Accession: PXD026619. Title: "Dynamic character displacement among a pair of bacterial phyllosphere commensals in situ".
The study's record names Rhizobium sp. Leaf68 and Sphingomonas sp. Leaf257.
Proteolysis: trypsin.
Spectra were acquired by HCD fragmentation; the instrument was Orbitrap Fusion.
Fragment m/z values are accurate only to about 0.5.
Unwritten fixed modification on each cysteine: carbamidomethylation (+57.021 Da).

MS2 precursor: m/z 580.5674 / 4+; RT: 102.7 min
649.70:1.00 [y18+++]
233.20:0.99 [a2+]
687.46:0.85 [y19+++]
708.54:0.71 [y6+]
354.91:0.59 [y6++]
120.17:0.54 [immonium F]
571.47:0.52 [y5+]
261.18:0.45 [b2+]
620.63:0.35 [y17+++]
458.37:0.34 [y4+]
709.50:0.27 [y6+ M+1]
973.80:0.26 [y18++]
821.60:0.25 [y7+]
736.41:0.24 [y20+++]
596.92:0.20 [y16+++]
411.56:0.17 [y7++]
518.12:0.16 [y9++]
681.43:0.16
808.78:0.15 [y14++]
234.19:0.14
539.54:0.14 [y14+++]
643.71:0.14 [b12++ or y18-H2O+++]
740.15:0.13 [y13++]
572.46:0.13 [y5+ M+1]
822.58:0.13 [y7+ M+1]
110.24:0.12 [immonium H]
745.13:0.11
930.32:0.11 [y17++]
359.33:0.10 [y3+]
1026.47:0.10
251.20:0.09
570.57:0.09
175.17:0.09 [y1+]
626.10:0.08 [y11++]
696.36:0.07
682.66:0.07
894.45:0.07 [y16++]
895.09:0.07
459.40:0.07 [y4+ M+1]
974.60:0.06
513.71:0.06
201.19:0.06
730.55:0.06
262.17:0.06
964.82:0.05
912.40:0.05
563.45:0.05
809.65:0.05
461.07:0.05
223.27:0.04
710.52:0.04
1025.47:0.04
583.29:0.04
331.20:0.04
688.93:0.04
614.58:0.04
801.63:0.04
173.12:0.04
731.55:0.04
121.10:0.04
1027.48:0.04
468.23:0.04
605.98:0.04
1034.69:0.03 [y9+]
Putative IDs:
1. IFISAGDHDLTDNVIHLVLAR: 99%
Mods: none
Precursor error: +1.0 ppm
Intensity explained: 82%
Backbone bonds with an ion: 15 of 20
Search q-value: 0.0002
Neutral mass: 2318.240 Da
Residues whose order the peaks leave open: G6-D7, D9-L10, T11-D12, N13-V14, L19-A20